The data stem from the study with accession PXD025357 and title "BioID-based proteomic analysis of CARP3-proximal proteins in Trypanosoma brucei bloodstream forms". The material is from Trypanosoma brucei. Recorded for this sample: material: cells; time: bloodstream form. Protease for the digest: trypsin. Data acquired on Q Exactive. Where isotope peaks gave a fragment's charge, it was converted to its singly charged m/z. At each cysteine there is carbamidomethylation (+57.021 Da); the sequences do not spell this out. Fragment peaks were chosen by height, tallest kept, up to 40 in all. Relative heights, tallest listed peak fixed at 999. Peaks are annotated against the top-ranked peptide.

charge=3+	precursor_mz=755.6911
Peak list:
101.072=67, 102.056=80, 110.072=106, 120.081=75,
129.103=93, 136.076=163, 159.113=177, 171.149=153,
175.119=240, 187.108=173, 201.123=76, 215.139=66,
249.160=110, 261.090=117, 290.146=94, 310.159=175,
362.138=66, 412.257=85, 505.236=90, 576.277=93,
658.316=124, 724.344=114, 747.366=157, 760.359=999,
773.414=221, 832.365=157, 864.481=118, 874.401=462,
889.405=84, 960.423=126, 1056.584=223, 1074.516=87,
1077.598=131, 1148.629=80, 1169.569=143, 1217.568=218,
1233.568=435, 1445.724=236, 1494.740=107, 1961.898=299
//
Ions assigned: y1 +R at 175.119; y5 at 505.236; y6 +A at 576.277; y8 +PS at 760.359; y9 +N at 874.401; y11 +SI at 1074.516; b2 +SV at 187.108; a2 at 159.113; imm(E) at 102.056
Match: SVLTATELSECSINPSAEGSGR (90%)
Modified residues: only the fixed ones; Calculated mass: 2264.0591 Da; Matched intensity: 35%; Species: Trypanosoma brucei